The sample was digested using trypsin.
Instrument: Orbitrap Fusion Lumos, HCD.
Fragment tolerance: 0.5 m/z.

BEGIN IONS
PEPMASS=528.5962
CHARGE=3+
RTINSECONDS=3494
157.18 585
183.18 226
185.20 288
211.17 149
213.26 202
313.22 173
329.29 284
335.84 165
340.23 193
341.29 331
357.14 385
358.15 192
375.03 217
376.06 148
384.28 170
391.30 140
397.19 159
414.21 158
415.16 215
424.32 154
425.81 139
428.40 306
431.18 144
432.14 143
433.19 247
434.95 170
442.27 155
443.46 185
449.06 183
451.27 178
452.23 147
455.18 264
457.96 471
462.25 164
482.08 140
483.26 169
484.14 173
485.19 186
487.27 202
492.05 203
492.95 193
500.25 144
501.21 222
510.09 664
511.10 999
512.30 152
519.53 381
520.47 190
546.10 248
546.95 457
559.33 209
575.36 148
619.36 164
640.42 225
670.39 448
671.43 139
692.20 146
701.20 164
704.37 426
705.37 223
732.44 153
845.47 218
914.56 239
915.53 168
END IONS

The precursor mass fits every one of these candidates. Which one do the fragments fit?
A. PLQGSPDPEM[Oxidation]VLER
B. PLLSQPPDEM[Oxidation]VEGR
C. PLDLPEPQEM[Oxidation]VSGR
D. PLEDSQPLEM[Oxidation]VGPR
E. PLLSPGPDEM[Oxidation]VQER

PLEDSQPLEM[Oxidation]VGPR, labeled D. The number of matched b and y ions is 3 for A, 2 for B, 1 for C, 10 for D and 3 for E.

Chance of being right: 99%
Assignments: 157.18 [y1-H2O]; 457.96 [y8 2+]; 670.39 [b6]; 704.37 [y6]; 428.40 [y4]; 329.29 [y3]; 914.56 [y8]; 183.18 [a2]; 340.23 [b3]; 384.28 [b7 2+]; 915.53 [y8 isotope]; 211.17 [b2]; 575.36 [y5]; 671.43 [b6 isotope]